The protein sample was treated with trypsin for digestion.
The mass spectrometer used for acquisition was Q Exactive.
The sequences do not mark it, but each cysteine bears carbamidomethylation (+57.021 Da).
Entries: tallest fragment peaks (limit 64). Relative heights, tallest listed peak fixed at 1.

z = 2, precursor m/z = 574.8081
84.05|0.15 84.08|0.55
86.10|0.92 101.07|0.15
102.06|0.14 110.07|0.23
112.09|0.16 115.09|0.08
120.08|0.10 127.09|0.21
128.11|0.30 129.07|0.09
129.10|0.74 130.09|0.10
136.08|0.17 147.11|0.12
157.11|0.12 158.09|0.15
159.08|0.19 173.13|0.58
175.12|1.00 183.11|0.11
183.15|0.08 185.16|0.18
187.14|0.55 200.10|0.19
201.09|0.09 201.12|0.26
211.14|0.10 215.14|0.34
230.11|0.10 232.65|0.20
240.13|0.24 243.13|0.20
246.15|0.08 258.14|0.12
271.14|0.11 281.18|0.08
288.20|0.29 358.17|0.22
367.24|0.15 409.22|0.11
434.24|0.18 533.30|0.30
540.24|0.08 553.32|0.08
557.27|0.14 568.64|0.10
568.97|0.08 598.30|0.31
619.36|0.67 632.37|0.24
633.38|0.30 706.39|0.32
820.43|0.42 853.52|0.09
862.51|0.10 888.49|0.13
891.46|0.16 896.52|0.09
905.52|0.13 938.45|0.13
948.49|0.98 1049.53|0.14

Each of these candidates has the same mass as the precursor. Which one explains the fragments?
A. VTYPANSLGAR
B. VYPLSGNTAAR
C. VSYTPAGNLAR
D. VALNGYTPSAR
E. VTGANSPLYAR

VTGANSPLYAR, listed as E.

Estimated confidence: 0.99
Assigned peaks: 175.12 y1; 948.49 y9; 86.10 Imm-L/I; 619.36 y5; 173.13 a2; 820.43 y7; 706.39 y6; 201.12 b2; 240.13 b3-H2O; 159.08 TG internal; 136.08 Imm-Y; 891.46 y8; 112.09 Imm-R-NH3; 158.09 y1-NH3; 101.07 GA-CO internal; 1049.53 y10; 157.11 y1-H2O; 258.14 b3; 183.11 b2-H2O; 409.22 y3; 230.11 TGA internal; 211.14 PL internal; 129.07 GA internal; 183.15 PL-CO internal; 246.15 y2